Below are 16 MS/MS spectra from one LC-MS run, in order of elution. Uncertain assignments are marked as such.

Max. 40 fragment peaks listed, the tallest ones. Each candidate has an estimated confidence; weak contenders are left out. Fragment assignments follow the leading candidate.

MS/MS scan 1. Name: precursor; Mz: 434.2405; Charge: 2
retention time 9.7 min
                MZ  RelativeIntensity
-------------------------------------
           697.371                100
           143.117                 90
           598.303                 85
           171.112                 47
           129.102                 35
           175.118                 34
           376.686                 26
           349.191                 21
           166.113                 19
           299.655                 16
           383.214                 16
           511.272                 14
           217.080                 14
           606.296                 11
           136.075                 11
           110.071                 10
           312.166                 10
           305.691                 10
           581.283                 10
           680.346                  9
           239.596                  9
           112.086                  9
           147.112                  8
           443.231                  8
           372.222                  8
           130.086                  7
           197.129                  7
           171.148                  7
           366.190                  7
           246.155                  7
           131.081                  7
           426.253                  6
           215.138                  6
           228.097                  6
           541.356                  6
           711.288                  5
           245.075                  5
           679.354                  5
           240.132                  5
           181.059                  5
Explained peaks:
110.071 → immonium H
112.086 → immonium R-NH3
143.117 → a2
171.112 → b2
175.118 → y1
246.155 → y2
299.655 → y5++
349.191 → y6++
366.190 → y3-NH3
383.214 → y3
511.272 → y4
581.283 → y5-NH3
598.303 → y5
679.354 → y6-H2O
680.346 → y6-NH3
697.371 → y6
First choice: AVVSQHAR
Reliability: 0.99
PTMs: none
Bond coverage: 6 of 7
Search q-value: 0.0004
Neutral mass: 866.466 Da

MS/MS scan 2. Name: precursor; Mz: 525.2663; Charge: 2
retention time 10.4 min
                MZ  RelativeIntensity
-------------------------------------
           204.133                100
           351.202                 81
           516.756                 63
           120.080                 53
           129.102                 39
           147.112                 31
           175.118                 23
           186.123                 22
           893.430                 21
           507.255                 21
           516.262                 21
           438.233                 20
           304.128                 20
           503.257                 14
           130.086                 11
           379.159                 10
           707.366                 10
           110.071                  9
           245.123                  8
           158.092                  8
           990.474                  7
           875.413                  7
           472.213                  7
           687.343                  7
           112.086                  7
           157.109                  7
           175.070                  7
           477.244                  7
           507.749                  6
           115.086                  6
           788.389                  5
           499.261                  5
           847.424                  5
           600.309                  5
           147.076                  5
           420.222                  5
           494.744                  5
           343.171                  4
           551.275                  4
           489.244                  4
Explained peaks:
112.086 → immonium R-NH3
157.109 → y1-H2O
158.092 → y1-NH3
175.118 → y1
245.123 → y2-NH3
343.171 → b3
499.261 → b5
516.262 → p-H2O++
516.756 → p-NH3++
551.275 → y5
600.309 → b6
687.343 → b7
707.366 → y7
788.389 → b8
847.424 → a9
875.413 → b9
893.430 → y9
First choice: RGEGVTSTSR
Reliability: 0.99
PTMs: none
Bond coverage: 7 of 9
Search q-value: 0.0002
Neutral mass: 1048.518 Da

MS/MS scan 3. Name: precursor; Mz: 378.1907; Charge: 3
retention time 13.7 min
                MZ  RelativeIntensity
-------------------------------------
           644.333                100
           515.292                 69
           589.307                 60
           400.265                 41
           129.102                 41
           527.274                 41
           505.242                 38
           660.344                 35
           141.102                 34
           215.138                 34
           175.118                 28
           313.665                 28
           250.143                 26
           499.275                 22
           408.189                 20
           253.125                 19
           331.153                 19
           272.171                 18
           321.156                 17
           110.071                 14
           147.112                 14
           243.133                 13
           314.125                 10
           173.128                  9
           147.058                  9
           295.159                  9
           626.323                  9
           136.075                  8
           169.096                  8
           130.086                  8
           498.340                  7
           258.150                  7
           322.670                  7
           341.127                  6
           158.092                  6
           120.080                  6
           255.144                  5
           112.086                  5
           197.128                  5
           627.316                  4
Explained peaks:
112.086 → immonium R-NH3
129.102 → y1-H2O
130.086 → y1-NH3
147.058 → a1
147.112 → y1
253.125 → y4++
314.125 → b2-NH3
321.156 → y2
331.153 → b2
408.189 → y3
499.275 → a4
505.242 → y4
527.274 → b4
First choice: C[+71.0371]RPVTPSC[+71.0371]K
Reliability: 0.90
Neutral mass: 1131.550 Da

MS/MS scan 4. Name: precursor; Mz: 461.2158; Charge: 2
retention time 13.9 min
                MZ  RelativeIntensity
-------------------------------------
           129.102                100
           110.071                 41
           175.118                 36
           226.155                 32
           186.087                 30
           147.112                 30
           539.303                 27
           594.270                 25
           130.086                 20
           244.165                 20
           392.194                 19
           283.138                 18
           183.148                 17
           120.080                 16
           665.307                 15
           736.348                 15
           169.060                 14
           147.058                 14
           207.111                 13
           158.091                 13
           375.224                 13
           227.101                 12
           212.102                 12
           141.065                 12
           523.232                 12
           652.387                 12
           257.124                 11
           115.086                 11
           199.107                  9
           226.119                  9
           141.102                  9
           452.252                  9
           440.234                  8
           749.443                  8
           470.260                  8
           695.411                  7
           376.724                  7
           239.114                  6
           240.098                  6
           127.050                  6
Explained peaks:
129.102 → y1-H2O
130.086 → y1-NH3
147.112 → y1
158.091 → a2
169.060 → b2-NH3
186.087 → b2
239.114 → b3-H2O
240.098 → b3-NH3
257.124 → b3
392.194 → y3
523.232 → y4
594.270 → y5
665.307 → y6
736.348 → y7
First choice: ANAAAMC[+71.0371]AK
Reliability: 0.90
Neutral mass: 920.417 Da

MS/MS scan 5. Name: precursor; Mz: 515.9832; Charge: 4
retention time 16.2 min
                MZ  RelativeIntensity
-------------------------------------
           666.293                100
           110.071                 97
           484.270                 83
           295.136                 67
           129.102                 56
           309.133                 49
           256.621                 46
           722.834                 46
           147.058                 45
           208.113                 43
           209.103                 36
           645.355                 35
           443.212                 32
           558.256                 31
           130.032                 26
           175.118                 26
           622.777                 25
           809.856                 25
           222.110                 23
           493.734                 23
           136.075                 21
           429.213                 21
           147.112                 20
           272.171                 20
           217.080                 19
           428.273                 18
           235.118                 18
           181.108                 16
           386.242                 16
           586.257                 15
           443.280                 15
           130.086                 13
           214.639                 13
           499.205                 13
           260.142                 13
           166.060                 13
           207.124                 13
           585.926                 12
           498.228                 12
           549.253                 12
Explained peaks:
110.071 → immonium H
175.118 → y1
181.108 → a2
207.124 → int(PH-CO)
209.103 → b2
214.639 → y3++
217.080 → int(SE)
222.110 → b4++
235.118 → int(PH)
272.171 → y2
309.133 → b5++
428.273 → y3
429.213 → y7++
443.212 → b4
493.734 → y8++
549.253 → y9-H2O++
558.256 → y9++
585.926 → y14+++
586.257 → y14+++ isotope
622.777 → y10++
666.293 → y11++
722.834 → y12++
809.856 → y13++
First choice: HAPHC[+71.0371]LSEEEGEQDRPR
Reliability: 0.90
Neutral mass: 2059.904 Da

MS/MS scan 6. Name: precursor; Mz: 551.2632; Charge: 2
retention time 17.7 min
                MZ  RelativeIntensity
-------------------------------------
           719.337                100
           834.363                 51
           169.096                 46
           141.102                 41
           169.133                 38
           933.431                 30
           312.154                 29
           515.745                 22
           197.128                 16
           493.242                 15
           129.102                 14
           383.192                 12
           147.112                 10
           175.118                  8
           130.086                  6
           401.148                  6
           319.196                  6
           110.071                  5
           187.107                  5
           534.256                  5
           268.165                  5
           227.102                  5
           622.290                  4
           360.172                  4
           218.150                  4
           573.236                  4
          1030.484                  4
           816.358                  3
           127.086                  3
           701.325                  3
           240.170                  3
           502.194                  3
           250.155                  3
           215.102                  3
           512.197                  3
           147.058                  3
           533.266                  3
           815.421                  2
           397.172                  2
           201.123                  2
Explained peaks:
129.102 → y1-H2O
130.086 → y1-NH3
141.102 → a2
147.112 → y1
169.096 → b2
169.133 → int(PV-CO)
187.107 → int(VD-CO)
197.128 → int(PV)
201.123 → y2-NH3
215.102 → int(VD)
218.150 → y2
227.102 → int(PE)
240.170 → a3
250.155 → b3-H2O
268.165 → b3
312.154 → int(PVD)
319.196 → y3
360.172 → y6++
383.192 → b4
401.148 → int(PEC[+71.0371])
493.242 → y4
502.194 → int(PEC[+71.0371]T)
515.745 → y9++
622.290 → y5
701.325 → y6-H2O
719.337 → y6
816.358 → y7-H2O
834.363 → y7
933.431 → y8
1030.484 → y9
First choice: APVDPEC[+71.0371]TAK
Reliability: 0.90
Neutral mass: 1100.512 Da

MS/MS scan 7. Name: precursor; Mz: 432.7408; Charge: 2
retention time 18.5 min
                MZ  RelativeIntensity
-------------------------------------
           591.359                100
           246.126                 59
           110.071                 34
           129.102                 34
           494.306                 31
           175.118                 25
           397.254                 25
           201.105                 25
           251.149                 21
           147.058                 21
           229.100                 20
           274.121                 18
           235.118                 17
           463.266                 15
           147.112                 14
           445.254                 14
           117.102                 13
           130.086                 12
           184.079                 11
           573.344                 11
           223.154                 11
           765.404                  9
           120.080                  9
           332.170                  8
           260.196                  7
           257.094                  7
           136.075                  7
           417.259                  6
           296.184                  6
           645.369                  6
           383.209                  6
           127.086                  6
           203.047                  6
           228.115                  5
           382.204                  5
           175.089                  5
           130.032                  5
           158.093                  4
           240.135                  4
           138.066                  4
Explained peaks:
110.071 → immonium H
129.102 → y1-H2O
130.086 → y1-NH3
147.112 → y1
223.154 → int(HL-CO)
235.118 → int(PH)
246.126 → a2
251.149 → int(HL)
260.196 → y2
274.121 → b2
296.184 → y5++
332.170 → int(PPH)
383.209 → y6++
397.254 → y3
445.254 → int(PPHL)
494.306 → y4
591.359 → y5
765.404 → y6
First choice: VC[+71.0371]PPHLK
Reliability: 0.90
Neutral mass: 863.467 Da

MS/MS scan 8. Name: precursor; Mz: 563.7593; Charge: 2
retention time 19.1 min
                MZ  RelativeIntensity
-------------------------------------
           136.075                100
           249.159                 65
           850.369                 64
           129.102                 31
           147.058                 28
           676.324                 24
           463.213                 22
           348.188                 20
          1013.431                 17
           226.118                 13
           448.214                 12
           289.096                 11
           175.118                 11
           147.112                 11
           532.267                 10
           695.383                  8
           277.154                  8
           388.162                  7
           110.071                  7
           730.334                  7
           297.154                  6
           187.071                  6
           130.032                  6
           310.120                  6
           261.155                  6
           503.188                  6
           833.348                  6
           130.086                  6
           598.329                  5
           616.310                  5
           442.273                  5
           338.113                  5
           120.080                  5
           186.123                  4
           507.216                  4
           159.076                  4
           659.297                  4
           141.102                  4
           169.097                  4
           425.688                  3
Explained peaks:
129.102 → y1-H2O
130.086 → y1-NH3
136.075 → immonium Y
147.112 → y1
249.159 → a2
261.155 → y2
277.154 → b2
289.096 → int(C[+71.0371]N)
310.120 → int(YC[+71.0371]-CO)
338.113 → int(YC[+71.0371])
348.188 → y3
388.162 → int(C[+71.0371]NV)
425.688 → y7++
463.213 → y4
503.188 → int(C[+71.0371]NVD)
507.216 → y8++
659.297 → y6-NH3
676.324 → y6
833.348 → y7-NH3
850.369 → y7
1013.431 → y8
First choice: LYC[+71.0371]NVDSNK
Reliability: 0.90
Neutral mass: 1125.504 Da

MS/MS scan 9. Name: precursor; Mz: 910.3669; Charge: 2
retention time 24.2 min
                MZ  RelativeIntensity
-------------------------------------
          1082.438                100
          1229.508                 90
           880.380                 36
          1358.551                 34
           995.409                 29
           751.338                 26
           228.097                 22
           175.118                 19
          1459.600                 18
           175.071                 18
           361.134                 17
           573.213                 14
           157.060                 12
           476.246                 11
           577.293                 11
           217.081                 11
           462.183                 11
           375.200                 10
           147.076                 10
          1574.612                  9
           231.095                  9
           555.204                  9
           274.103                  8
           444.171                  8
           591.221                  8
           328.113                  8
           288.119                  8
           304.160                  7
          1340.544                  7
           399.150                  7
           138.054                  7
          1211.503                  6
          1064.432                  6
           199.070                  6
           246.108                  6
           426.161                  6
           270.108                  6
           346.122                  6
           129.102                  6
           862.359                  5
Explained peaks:
147.076 → a2
157.060 → b2-H2O
175.071 → b2
175.118 → y1
199.070 → int(DT-H2O)
217.081 → int(DT)
228.097 → b3-H2O
231.095 → int(TE)
246.108 → b3
270.108 → int(ADT-H2O)
274.103 → int(SAD)
288.119 → int(ADT)
304.160 → y2
328.113 → int(DTE-H2O)
346.122 → int(DTE)
361.134 → b4
375.200 → y3
444.171 → b5-H2O
462.183 → b5
476.246 → y4
573.213 → b6-H2O
577.293 → y5
591.221 → b6
751.338 → y6
880.380 → y7
995.409 → y8
1064.432 → y9-H2O
1082.438 → y9
1211.503 → y10-H2O
1229.508 → y10
1340.544 → y11-H2O
1358.551 → y11
1459.600 → y12
1574.612 → y13
First choice: SSADTEFSDEC[+71.0371]TTAER
Reliability: 0.90
Neutral mass: 1818.719 Da

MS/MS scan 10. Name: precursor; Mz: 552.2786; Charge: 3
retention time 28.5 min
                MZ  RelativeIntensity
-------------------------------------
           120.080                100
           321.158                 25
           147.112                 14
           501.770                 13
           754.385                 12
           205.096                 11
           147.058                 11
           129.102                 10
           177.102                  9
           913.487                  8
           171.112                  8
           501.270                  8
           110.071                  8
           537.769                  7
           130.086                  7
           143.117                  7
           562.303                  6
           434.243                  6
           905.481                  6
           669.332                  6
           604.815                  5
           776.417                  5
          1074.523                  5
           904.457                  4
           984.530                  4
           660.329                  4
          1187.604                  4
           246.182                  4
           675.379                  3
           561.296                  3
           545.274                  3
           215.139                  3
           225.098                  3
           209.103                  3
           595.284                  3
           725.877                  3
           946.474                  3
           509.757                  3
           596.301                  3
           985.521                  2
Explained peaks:
110.071 → immonium H
120.080 → immonium F
129.102 → y1-H2O
130.086 → y1-NH3
143.117 → int(GL-CO)
147.112 → y1
171.112 → int(GL)
177.102 → a2
205.096 → b2
209.103 → int(HA)
215.139 → int(TI)
225.098 → int(SH)
321.158 → y2
434.243 → y3
545.274 → y4-NH3
561.296 → y9++
562.303 → y4
596.301 → y10-NH3++
604.815 → y10++
660.329 → y11-H2O++
669.332 → y11++
675.379 → y5
725.877 → y12++
754.385 → y13++
913.487 → y7
984.530 → y8
First choice: FGLESHAHTIQIC[+71.0371]K
Reliability: 0.90
Neutral mass: 1653.814 Da

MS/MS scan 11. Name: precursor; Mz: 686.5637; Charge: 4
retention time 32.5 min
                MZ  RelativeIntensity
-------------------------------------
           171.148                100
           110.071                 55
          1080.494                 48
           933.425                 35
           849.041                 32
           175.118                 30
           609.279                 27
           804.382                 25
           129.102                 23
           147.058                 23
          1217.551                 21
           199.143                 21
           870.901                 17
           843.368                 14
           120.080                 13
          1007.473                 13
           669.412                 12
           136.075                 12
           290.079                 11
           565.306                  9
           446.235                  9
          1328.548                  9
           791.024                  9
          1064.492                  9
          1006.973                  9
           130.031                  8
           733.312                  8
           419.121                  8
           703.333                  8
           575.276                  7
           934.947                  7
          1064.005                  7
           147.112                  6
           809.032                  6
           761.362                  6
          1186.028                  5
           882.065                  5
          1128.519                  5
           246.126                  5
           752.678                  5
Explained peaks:
110.071 → immonium H
120.080 → immonium F
136.075 → immonium Y
171.148 → a2
175.118 → y1
199.143 → b2
290.079 → int(C[+71.0371]D)
419.121 → int(C[+71.0371]DE)
446.235 → y4
575.276 → y5
609.279 → y10++
703.333 → y6
752.678 → y20+++
791.024 → y21+++
804.382 → y7
849.041 → y22+++
870.901 → y15++
882.065 → y23+++
933.425 → y8
934.947 → y16++
1006.973 → y18++
1007.473 → y18++ isotope
1080.494 → y9
1128.519 → y20++
1186.028 → y21++
1217.551 → y10
First choice: VVC[+71.0371]DENGSKGYGFVHFETQEAAER
Reliability: 0.90
Neutral mass: 2742.226 Da

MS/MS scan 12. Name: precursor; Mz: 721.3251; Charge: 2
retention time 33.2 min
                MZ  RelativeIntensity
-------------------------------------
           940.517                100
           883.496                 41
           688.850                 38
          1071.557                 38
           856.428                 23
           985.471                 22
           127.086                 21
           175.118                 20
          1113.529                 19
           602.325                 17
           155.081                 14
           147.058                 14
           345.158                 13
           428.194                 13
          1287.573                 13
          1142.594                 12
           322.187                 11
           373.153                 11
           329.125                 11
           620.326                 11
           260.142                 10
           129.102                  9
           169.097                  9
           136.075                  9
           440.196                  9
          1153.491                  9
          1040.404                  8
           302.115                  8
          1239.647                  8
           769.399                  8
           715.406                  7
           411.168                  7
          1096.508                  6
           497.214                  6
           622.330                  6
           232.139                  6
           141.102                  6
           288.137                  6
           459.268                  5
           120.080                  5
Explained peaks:
120.080 → immonium F
127.086 → a2
136.075 → immonium Y
155.081 → b2
175.118 → y1
232.139 → y2
329.125 → b3
459.268 → y4
622.330 → y5
769.399 → y6
856.428 → y7
985.471 → y8
1096.508 → y9-NH3
1113.529 → y9
1287.573 → y10
First choice: GPC[+71.0371]QESFYNLGR
Reliability: 0.90
Neutral mass: 1440.636 Da

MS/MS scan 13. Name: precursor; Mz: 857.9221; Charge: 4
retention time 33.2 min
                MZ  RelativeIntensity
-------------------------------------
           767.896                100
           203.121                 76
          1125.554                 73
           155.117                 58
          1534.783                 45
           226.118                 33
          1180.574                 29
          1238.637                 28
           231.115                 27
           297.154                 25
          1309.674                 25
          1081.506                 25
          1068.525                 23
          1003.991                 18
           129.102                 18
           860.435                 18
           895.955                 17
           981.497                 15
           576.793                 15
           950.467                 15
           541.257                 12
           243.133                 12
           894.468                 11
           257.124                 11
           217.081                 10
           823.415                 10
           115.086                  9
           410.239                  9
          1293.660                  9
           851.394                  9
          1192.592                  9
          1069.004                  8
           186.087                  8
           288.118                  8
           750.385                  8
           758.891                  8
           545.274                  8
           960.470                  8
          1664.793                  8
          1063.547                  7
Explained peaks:
129.102 → y1-H2O
186.087 → int(GQ)
203.121 → a2
217.081 → int(ES)
226.118 → int(QP)
231.115 → b2
243.133 → int(LE)
257.124 → int(AGQ)
288.118 → int(SEA)
297.154 → int(PQA)
410.239 → int(PQAL)
541.257 → b10++
545.274 → b5
758.891 → y15-H2O++
767.896 → y15++
823.415 → y16-NH3++
860.435 → y17++
894.468 → y8
895.955 → y18++
960.470 → y19++
981.497 → y9
1003.991 → y20++
1068.525 → y10
1081.506 → b10
1125.554 → y11
1180.574 → b11
1238.637 → y12
1293.660 → b12
1309.674 → y13
1534.783 → y15
First choice: VMSNLVEHNGVLESEAGQPQALGSSGTC[+71.0371]SSLKK
Reliability: 0.90
Neutral mass: 3427.659 Da

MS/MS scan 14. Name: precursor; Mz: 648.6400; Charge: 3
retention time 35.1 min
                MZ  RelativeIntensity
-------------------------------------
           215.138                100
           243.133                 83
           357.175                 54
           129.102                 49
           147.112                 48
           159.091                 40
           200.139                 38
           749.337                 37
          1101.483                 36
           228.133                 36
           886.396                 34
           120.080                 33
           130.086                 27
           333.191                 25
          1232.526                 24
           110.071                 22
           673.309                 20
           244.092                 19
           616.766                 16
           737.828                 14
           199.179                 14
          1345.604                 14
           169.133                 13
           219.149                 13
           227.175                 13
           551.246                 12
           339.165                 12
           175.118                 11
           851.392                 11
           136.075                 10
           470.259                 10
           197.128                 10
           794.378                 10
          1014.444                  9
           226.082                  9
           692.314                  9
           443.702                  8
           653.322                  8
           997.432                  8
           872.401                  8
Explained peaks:
110.071 → immonium H
129.102 → y1-H2O
130.086 → y1-NH3
147.112 → y1
159.091 → immonium W
200.139 → int(NL-CO)
215.138 → a2
226.082 → int(EN-H2O)
228.133 → int(NL)
243.133 → b2
244.092 → int(EN)
333.191 → y2
339.165 → b3-H2O
357.175 → b3
443.702 → y7++
470.259 → b4
551.246 → y9++
616.766 → y10++
673.309 → y11++
692.314 → y5
737.828 → y12++
749.337 → y6
794.378 → y13++
851.392 → y14++
886.396 → y7
997.432 → y8-NH3
1014.444 → y8
1101.483 → y9
1232.526 → y10
1345.604 → y11
First choice: IENLELMSQHGC[+71.0371]NAWK
Reliability: 0.90
Neutral mass: 1942.898 Da

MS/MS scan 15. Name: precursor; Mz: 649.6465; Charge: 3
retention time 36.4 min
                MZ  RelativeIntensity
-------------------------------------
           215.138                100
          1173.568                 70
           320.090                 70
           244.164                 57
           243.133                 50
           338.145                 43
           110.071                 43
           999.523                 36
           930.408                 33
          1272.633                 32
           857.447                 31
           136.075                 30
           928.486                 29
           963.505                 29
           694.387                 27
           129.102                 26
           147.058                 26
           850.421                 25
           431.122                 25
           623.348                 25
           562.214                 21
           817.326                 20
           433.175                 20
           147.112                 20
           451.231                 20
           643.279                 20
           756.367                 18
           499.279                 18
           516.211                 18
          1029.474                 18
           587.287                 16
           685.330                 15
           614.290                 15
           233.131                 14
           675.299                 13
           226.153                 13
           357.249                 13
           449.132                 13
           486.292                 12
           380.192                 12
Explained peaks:
110.071 → immonium H
129.102 → y1-H2O
136.075 → immonium Y
147.112 → y1
215.138 → a2
226.153 → y2-H2O
243.133 → b2
244.164 → y2
320.090 → int(GDM[+15.9949])
338.145 → int(AHE)
357.249 → y3
380.192 → int(HEL)
433.175 → int(GDM[+15.9949]I)
449.132 → int(EGDM[+15.9949])
451.231 → int(AHEL)
486.292 → y4
562.214 → b5
587.287 → y10++
623.348 → y5
675.299 → b6
694.387 → y6
857.447 → y7
928.486 → y8
930.408 → b8-H2O
999.523 → y9
1173.568 → y10
1272.633 → y11
First choice: IEGDM[+15.9949]IVC[+71.0371]AAYAHELPK
Reliability: 0.90
Neutral mass: 1945.918 Da

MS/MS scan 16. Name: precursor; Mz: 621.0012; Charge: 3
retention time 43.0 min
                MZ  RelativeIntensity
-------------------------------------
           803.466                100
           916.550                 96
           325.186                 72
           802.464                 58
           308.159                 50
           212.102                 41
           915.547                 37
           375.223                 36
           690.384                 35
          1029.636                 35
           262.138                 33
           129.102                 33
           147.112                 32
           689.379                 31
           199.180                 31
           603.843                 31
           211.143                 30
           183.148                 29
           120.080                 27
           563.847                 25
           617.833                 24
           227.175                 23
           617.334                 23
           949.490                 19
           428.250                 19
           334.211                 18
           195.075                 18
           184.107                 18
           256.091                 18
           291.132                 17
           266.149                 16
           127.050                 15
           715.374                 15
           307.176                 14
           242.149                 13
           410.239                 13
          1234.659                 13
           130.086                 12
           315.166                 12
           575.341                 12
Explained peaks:
120.080 → immonium F
127.050 → b2-H2O
129.102 → y1-H2O
130.086 → y1-NH3
147.112 → y1
256.091 → b3-H2O
375.223 → y3
617.334 → y10++
617.833 → y10++ isotope
First choice: GSELQLPFQAC[+71.0371]LKVEK
Reliability: 0.60
Neutral mass: 1859.982 Da
Probably mixed in: NPLIINSIIDK, 2+, precursor 620.37. Ions: b2 212.102, y2 262.138, b3 325.186, y5 575.341, y6 689.379, y7 802.464, y8 915.547

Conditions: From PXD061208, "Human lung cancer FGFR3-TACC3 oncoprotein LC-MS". Material from Homo sapiens was analysed. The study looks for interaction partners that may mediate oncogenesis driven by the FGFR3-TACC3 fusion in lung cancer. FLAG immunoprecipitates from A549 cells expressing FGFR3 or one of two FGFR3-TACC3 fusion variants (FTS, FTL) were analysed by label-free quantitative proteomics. Sample details: strain: A549; material: cell lysate immunoprecipitate; genotype: FGFR3 overexpression; extract: anti-FLAG immunoprecipitation. The proteins were cleaved with trypsin. How were the spectra acquired? On Orbitrap Exploris 480, using HCD.